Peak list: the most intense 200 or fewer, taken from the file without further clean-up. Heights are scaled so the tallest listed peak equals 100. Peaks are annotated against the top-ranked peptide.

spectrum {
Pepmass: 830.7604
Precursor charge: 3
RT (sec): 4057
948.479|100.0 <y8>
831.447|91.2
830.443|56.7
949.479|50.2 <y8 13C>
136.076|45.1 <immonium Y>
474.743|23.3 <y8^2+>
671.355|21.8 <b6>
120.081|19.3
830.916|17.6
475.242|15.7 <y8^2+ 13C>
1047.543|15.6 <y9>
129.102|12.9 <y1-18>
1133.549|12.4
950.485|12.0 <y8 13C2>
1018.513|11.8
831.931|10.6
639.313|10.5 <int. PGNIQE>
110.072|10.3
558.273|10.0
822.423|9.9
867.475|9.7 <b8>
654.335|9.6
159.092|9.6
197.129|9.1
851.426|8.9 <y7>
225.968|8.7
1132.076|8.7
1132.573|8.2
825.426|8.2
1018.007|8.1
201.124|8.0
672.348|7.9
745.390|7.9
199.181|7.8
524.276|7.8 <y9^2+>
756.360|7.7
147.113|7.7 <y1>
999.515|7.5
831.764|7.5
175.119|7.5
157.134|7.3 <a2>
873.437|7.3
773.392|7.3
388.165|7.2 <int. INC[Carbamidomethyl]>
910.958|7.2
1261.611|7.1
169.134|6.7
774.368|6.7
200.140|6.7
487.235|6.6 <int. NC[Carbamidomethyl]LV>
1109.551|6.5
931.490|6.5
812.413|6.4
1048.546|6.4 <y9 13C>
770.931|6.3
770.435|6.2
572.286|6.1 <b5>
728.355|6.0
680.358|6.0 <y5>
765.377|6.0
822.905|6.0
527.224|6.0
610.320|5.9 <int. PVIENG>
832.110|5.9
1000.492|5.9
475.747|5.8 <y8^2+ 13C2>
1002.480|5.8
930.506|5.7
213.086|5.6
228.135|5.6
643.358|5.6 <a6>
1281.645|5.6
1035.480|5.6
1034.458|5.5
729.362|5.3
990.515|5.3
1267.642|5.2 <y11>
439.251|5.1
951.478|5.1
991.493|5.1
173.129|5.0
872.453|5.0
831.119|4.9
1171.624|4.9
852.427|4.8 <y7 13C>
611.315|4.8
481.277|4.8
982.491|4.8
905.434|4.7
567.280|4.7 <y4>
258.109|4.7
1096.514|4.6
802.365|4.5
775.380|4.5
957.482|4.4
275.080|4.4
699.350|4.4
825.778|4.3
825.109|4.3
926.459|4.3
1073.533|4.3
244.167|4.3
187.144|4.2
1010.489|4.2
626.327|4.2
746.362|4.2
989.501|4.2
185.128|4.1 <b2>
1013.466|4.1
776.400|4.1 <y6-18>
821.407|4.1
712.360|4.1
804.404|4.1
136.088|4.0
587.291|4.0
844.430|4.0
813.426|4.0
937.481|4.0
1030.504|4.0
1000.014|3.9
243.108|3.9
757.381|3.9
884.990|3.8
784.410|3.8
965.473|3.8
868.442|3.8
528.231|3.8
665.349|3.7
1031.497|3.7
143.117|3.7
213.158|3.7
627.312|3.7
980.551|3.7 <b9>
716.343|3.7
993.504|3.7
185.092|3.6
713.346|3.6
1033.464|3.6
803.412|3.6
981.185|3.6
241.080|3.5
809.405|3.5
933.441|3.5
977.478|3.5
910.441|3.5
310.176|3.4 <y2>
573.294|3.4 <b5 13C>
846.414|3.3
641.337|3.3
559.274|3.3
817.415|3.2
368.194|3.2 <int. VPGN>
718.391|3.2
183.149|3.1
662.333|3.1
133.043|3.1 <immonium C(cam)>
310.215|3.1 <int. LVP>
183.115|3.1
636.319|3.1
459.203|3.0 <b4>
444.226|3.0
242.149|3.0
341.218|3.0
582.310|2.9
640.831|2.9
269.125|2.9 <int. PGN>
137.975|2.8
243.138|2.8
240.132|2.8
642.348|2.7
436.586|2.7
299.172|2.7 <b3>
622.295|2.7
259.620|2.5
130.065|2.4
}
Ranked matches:
#1 AINC[Carbamidomethyl]LVPVIENGYVPGNIQEYK | 0.99
Formula: C112H176N28O34S
Theoretical neutral mass: 2489.2624 Da
Precursor error: -1.2 ppm
Matched intensity: 34%
Bonds covered: 15 of 21
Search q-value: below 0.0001

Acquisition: The biological material was derived from Scophthalmus maximus. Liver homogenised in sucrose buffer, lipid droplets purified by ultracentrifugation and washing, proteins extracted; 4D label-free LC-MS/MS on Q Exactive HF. Conditions of this sample: material: liver lipid droplets; time: 48 hours post-injection; treatment: PBS injection (control). Proteolysis was carried out with trypsin. Instrument and fragmentation method: Q Exactive HF, HCD.